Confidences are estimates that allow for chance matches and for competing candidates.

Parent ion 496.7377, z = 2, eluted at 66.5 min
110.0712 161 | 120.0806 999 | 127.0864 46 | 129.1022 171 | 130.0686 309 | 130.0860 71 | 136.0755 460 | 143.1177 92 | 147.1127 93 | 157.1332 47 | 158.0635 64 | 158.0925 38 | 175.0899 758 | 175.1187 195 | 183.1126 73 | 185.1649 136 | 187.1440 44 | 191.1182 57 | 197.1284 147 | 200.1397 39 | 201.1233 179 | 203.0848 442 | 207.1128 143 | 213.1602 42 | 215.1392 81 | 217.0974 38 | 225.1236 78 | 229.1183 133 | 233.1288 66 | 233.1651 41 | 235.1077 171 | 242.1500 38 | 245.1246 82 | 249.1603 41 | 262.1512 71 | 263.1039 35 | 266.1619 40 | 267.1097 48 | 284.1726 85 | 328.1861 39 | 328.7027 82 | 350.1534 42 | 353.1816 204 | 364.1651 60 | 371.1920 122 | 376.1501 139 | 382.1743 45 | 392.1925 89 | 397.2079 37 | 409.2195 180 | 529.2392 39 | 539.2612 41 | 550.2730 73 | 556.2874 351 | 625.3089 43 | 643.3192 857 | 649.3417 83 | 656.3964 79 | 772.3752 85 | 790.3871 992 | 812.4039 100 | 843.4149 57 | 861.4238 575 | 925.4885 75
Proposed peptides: {"MAFSFFSR": "99%"}
Mods: none
Elemental formula: C47H65N11O11S
Theoretical neutral mass: 991.4586 Da
Precursor mass error: +2.3 ppm
Intensity explained: 61%
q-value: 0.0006
Precursor neutral mass: 991.461 Da
Residues whose order the peaks leave open: none
Assigned peaks: imm F at 120.0806, y1-NH3 at 158.0925, a2 at 175.0899, y1 at 175.1187, b2 at 203.0848, int. FS-CO at 207.1128, int. FS-H2O at 217.0974, int. FS at 235.1077, y2-NH3 at 245.1246, y2 at 262.1512, b3 at 350.1534, int. FSF-H2O at 364.1651, int. FSF at 382.1743, y3-NH3 at 392.1925, y3 at 409.2195, y4-NH3 at 539.2612, y4 at 556.2874, y5-H2O at 625.3089, y5 at 643.3192, y6-H2O at 772.3752, y6 at 790.3871, y7-H2O at 843.4149, y7 at 861.4238
Likely also present: ELQVPYDLVLYVHEHK, charge 4, m/z 496.27; its peaks: y1 at 147.1127, y2 at 284.1726, b3 at 371.1920, y4 at 550.2730, y5 at 649.3417, y6 at 812.4039, y7 at 925.4885

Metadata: Proteolysis: trypsin. The measurements used Orbitrap Exploris 480 as the mass spectrometer and HCD for fragmentation.